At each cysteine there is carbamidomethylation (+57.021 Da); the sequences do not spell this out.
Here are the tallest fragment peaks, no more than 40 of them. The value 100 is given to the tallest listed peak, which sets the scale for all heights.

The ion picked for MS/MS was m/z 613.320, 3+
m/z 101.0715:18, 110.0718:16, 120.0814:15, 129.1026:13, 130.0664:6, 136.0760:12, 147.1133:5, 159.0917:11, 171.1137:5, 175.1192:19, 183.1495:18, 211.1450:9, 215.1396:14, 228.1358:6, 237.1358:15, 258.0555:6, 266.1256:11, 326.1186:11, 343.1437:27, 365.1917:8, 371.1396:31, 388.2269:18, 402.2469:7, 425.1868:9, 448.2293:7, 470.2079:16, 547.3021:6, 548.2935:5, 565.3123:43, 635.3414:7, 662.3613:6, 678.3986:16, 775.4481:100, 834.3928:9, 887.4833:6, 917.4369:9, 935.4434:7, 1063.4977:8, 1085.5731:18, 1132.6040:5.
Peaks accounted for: y1 +R (175.1192); y3 +NI (402.2469); y4 +Y (565.3123); y5 +L (678.3986); y6 +P (775.4481); y6 2+ (388.2269); y9 +QTQ (1132.6040); y10 2+ +H (635.3414); b2 +CN[-17.0265] (258.0555); b3 +I (371.1396); b4 +V (470.2079); b7 +VHQ (834.3928); b8 +T (935.4434); b9 +Q (1063.4977); y4-H2O (547.3021); b8-H2O (917.4369); a3 (343.1437); internal PL-CO (183.1495); internal PL (211.1450); internal NI (228.1358); internal VH (237.1358); internal HQ (266.1256); internal VHQ (365.1917); Imm-Q (101.0715); Imm-H (110.0718); Imm-Y (136.0760)
Top hit: CN[-17.0265]IVVHQTQPLYNIR, moderate, 75%

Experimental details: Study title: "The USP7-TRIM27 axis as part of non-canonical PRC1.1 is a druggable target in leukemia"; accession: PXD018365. The material is from Homo sapiens. Conditions of this sample: strain: K562; genotype: expressing GFP-RING1B; treatment: vehicle (DMSO); extract: GFP-Trap pull-down. The digesting enzyme was trypsin. The instrument in this experiment was Q Exactive; ions were fragmented by HCD.